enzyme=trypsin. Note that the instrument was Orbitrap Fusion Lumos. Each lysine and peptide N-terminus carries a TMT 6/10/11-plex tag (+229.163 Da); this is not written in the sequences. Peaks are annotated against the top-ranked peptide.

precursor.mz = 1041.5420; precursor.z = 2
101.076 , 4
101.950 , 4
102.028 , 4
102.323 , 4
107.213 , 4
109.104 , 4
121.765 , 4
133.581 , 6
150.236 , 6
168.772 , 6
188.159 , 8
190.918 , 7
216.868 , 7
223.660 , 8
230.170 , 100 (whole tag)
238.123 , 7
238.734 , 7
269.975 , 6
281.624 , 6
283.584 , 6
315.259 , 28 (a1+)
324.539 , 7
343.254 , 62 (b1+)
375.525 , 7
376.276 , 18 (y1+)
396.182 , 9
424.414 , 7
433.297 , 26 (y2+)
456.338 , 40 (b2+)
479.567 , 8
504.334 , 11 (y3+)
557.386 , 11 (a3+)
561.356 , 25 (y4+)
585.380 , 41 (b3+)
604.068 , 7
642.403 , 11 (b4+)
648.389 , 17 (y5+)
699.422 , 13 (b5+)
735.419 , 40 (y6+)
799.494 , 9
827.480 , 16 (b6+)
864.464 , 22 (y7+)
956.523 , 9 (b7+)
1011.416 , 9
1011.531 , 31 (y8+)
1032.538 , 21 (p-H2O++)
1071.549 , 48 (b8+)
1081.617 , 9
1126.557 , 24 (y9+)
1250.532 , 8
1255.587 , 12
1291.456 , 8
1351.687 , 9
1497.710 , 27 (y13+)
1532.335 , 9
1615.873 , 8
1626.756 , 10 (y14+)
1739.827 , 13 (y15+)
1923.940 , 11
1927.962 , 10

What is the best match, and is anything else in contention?
LLEGGQEDFESSGAGK
Assignment confidence: 0.99

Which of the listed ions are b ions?
b1, b2, b3, b4, b5, b6, b7 and b8.

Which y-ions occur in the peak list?
y1, y2, y3, y4, y5, y6, y7, y8, y9, y13, y14 and y15.

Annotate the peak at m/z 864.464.
m/z 864.464 represents y7+, namely the last 7 residues (ESSGAGK), charge 1+.